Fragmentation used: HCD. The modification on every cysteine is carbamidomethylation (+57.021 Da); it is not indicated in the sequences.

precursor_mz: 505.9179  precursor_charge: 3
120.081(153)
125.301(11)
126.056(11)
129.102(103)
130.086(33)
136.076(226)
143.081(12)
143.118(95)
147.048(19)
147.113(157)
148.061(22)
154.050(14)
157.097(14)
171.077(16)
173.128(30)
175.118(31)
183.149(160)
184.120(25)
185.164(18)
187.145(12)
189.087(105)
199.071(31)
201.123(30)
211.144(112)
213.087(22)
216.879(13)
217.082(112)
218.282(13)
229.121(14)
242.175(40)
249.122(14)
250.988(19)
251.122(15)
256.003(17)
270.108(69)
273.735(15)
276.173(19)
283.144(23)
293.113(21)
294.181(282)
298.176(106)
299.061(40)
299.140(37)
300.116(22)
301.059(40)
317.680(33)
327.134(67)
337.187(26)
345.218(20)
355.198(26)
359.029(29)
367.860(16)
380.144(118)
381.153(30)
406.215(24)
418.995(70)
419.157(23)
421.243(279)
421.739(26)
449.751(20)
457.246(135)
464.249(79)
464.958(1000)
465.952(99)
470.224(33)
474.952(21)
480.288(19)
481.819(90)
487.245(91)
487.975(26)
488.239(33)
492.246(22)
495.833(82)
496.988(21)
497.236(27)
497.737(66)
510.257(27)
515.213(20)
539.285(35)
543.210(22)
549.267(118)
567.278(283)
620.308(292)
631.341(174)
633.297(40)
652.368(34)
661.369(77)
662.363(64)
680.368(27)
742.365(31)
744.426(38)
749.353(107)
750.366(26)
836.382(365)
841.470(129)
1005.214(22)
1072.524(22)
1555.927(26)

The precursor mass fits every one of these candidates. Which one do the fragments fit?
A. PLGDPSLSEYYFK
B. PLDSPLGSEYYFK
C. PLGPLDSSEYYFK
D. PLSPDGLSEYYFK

D, which is PLSPDGLSEYYFK. How many b and y ions does each candidate match? 9 for A, 9 for B, 8 for C and 11 for D.

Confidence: confident
Labelled peaks: 120.081 immonium F, 129.102 y1-H2O, 130.086 y1-NH3, 136.076 immonium Y, 147.113 y1, 183.149 a2, 211.144 b2, 270.108 internal PDG, 276.173 y2-H2O, 294.181 y2, 298.176 b3, 380.144 internal SEY, 457.246 y3, 470.224 internal PDGLS, 492.246 b5-H2O, 510.257 b5, 539.285 a6, 543.210 internal SEYY, 549.267 b6-H2O, 567.278 b6, 620.308 y4, 652.368 a7, 680.368 b7, 749.353 y5, 836.382 y6